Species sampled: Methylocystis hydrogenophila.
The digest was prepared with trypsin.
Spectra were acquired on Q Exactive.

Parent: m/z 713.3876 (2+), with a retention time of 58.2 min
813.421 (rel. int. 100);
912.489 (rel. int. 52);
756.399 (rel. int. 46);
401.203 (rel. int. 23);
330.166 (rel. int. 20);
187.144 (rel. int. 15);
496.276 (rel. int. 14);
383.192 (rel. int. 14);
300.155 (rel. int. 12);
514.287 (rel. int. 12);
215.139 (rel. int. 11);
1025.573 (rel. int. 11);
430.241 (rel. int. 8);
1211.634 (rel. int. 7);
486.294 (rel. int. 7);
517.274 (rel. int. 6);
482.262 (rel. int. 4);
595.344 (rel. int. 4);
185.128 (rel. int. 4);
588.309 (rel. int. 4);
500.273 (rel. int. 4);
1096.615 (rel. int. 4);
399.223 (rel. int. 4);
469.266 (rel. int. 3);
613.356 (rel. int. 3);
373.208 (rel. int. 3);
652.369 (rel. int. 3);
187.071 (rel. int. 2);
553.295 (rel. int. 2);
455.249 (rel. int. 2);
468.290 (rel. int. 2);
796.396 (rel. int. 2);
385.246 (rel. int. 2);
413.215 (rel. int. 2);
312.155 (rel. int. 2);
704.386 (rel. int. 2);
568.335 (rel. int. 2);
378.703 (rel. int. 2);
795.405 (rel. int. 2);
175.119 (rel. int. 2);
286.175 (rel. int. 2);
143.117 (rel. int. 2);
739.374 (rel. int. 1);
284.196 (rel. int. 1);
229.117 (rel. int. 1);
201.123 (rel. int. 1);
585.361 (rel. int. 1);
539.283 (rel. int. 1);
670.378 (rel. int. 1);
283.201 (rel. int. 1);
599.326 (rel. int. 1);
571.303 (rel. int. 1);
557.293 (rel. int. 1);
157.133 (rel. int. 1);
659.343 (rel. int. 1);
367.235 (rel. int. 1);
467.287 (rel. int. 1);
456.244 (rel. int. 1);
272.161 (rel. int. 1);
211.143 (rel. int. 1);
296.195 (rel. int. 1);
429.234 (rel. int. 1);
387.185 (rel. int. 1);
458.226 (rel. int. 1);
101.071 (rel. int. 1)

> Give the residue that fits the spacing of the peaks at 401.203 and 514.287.
They sit 113.084 apart, and that matches leucine or isoleucine (L/I) (residue mass 113.084).

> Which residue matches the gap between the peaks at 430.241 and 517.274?
Peak-to-peak difference 87.033; matches serine (S), residue mass 87.032.

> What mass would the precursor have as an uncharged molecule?
1424.761 Da = 2 × (m/z − 1.00728).

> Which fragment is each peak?
157.133: int(AL-CO), 175.119: y1, 185.128: int(AL), 187.071: int(DA), 187.144: a2, 201.123: int(LD-CO), 215.139: b2, 229.117: int(LD), 284.196: int(ALV), 300.155: int(LDA), 312.155: b3-H2O, 330.166: b3, 367.235: int(LVGP), 373.208: a4, 378.703: y8^2, 383.192: b4-H2O, 399.223: int(DALV), 401.203: b4, 413.215: y4-NH3, 430.241: y4, 486.294: a5, 496.276: b5-H2O, 514.287: b5, 517.274: y5, 585.361: a6, 588.309: y6, 595.344: b6-H2O, 613.356: b6, 652.369: b7-H2O, 659.343: y7, 670.378: b7, 704.386: parent-H2O^2, 739.374: y8-NH3, 756.399: y8, 795.405: y9-H2O, 796.396: y9-NH3, 813.421: y9, 912.489: y10, 1025.573: y11, 1096.615: y12, 1211.634: y13

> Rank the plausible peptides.
* TLDALVGPAASPGTR | high, 99%

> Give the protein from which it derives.
ATP-dependent protease ATPase subunit HslU (hslU, A0ABX6EKX8, Methylocystis rosea), residues 131 to 145.

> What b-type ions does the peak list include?
b2, b3, b4, b5, b6 and b7.

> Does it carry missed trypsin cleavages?
No missed sites.

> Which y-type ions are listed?
y1, y4, y5, y6, y7, y8, y9, y10, y11, y12 and y13.